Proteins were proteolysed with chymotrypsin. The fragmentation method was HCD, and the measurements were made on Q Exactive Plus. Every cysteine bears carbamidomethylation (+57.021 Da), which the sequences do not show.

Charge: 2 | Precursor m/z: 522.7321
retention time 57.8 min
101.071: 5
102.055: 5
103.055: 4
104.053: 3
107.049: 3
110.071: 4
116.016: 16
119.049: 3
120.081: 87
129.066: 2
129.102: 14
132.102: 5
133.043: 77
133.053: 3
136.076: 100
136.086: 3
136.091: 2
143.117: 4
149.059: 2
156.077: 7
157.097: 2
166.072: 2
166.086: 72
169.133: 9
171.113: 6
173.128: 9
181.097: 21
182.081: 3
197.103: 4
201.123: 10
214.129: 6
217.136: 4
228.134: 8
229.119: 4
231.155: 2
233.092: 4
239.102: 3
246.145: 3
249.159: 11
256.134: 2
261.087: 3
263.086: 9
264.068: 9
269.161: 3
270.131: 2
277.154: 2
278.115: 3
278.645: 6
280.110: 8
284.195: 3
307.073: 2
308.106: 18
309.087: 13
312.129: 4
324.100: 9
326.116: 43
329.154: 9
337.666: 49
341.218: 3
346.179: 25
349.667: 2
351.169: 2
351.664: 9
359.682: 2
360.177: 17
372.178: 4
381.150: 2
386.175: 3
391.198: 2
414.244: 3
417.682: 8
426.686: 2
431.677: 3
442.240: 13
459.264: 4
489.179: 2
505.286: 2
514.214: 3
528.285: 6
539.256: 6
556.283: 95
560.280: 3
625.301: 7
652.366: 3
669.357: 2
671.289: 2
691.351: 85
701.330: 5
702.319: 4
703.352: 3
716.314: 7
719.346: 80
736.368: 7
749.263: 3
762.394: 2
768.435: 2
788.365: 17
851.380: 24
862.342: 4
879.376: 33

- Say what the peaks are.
  166.086 -> y1 +F, 326.116 -> y2 +C, 489.179 -> y3 +Y, 214.129 -> b2 +GR, 329.154 -> b3 +D, 442.240 -> b4 +L, 556.283 -> b5 +N, 278.645 -> b5(2+), 719.346 -> b6 +Y, 360.177 -> b6(2+), 879.376 -> b7 +C, 308.106 -> y2-18, 197.103 -> b2-17, 312.129 -> b3-17, 539.256 -> b5-17, 270.131 -> b5-17(2+), 701.330 -> b6-18, 702.319 -> b6-17, 351.169 -> b6-18(2+), 351.664 -> b6-17(2+), 862.342 -> b7-17, 431.677 -> b7-17(2+), 414.244 -> a4, 528.285 -> a5, 691.351 -> a6, 851.380 -> a7, 514.214 -> precursor-17(2+), 201.123 -> internal-DL-28, 228.134 -> internal-LN, 229.119 -> internal-DL, 278.115 -> internal-NY, 324.100 -> internal-YC, 391.198 -> internal-LNY, 120.081 -> imm. F, 133.043 -> imm. C(cam), 136.076 -> imm. Y

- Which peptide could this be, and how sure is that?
  GRDLNYCF
Posterior probability: 99%

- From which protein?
  Heterogeneous nuclear ribonucleoprotein H (HNRNPH1, P31943), residues 261 to 268 (not unique: other genes encoding it, 1).

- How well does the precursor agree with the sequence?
  The expected m/z is 522.7320, making the error +0.2 ppm.